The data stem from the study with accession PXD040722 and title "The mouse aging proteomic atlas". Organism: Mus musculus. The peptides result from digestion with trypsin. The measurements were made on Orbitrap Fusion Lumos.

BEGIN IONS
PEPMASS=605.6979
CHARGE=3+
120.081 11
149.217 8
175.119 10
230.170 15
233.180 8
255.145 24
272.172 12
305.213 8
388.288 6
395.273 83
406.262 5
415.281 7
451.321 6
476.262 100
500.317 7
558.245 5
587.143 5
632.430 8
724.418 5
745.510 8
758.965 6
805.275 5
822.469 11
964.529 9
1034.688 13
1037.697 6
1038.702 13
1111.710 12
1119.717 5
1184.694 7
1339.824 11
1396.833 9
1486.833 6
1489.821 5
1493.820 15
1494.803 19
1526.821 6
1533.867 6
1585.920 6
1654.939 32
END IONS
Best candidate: [+304.2071]-NK[+304.2071]FLIDGFPR (prob. 99%)
PTMs: a TMTpro tag on the N-terminus and a TMTpro tag on K2; Formula: C73[13C]14H137N17[15N]4O20; Theoretical neutral mass: 1814.0700 Da; Error: +1.0 ppm; Bond coverage: 6 of 9; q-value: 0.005; Source protein: UMP-CMP kinase (Cmpk1, Q9DBP5)
Peaks accounted for: 120.081 = F immonium, 175.119 = y1, 255.145 = y2-NH3, 272.172 = y2, 305.213 = tag ion, 476.262 = y4, 964.529 = y8, 1111.710 = b4, 1339.824 = b6, 1396.833 = b7